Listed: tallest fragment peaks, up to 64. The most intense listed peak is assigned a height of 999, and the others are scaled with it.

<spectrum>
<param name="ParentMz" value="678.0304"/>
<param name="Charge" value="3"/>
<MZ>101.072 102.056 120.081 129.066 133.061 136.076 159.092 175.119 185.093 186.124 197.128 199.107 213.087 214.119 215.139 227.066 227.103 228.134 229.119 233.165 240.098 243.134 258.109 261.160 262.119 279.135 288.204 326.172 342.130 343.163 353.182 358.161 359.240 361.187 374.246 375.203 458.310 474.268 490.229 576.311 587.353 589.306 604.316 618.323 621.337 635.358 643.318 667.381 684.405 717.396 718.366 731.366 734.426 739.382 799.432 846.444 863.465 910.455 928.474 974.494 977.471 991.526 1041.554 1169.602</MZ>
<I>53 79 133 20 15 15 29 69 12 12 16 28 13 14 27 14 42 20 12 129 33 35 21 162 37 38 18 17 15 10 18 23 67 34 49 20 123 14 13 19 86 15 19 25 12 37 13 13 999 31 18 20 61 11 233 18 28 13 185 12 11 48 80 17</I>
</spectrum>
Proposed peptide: FLIFNVEQLEDPEVALR (very high)
Formula: C94H146N22O28
Calculated mass: 2031.0677 Da
Precursor error: +0.8 ppm
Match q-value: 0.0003
Protein match: Mitochondrial RNA binding protein (Tb08.26A17.830, D6XL11)
Labelled peaks:
* 101.072 = imm Q
* 102.056 = imm E
* 120.081 = imm F
* 175.119 = y1
* 185.093 = internal DP-CO
* 186.124 = internal NV-CO
* 199.107 = internal PE-CO
* 213.087 = internal DP
* 214.119 = internal NV
* 215.139 = internal LE-CO
* 227.103 = internal PE
* 229.119 = internal VE
* 233.165 = a2
* 240.098 = internal EQ-H2O
* 243.134 = internal LE
* 258.109 = internal EQ
* 261.160 = b2
* 262.119 = internal FN
* 288.204 = y2
* 326.172 = internal PEV
* 342.130 = internal EDP
* 343.163 = internal NVE
* 358.161 = internal LED
* 359.240 = y3
* 361.187 = internal FNV
* 374.246 = b3
* 375.203 = internal IFN
* 458.310 = y4
* 474.268 = internal IFNV
* 490.229 = internal FNVE
* 576.311 = y10-H2O^2
* 587.353 = y5
* 635.358 = b5
* 667.381 = y6-NH3
* 684.405 = y6
* 717.396 = b6-NH3
* 734.426 = b6
* 799.432 = y7
* 846.444 = b7-NH3
* 863.465 = b7
* 928.474 = y8
* 974.494 = b8-NH3
* 991.526 = b8
* 1041.554 = y9

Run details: The sample analysed here came from Trypanosoma brucei. Conditions of this sample: material: cells; time: bloodstream form. The digesting enzyme was trypsin. Instrument used: Q Exactive. Processing: isotope clusters collapsed and converted to charge 1; other peaks left as measured.